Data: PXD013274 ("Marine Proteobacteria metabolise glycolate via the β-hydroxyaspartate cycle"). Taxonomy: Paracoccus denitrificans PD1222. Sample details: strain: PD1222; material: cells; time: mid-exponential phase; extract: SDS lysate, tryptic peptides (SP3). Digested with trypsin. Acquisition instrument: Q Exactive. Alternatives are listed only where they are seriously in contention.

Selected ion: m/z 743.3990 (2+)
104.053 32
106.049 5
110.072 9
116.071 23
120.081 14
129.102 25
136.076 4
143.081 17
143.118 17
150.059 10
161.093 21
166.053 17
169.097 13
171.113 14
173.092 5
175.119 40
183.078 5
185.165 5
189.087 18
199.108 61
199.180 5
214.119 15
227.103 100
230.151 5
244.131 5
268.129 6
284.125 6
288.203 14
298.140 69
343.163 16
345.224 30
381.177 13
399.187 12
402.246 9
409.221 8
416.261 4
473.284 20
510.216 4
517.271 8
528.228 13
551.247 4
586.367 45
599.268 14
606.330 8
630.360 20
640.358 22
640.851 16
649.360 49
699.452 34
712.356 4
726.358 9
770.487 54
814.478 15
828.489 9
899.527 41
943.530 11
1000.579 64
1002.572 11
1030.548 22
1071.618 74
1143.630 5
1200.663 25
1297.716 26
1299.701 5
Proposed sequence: STPEATEAILQGLR
Probability: 99%
Modifications: none
Calculated monoisotopic mass: 1484.7835 Da
Precursor error: -0.0 ppm
Intensity explained: 69%
Bond coverage: 12 of 13
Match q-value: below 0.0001
From protein: Glutamate--tRNA ligase 2 (gltX2, A1B8E0)
Protein positions: 53-66
Measured neutral mass: 1484.783 Da
Labelled peaks:
143.12,internal GL-CO
161.09,a2
171.11,internal GL
173.09,internal AT
175.12,y1
189.09,b2
199.11,internal TP
227.10,internal PE
268.13,b3-H2O
288.20,y2
298.14,internal PEA
345.22,y3
399.19,internal TPEA
473.28,y4
528.23,internal PEATE
586.37,y5
599.27,internal PEATEA
640.36,y12-H2O++
640.85,y12-NH3++
649.36,y12++
699.45,y6
770.49,y7
899.53,y8
1000.58,y9
1071.62,y10
1200.66,y11
1297.72,y12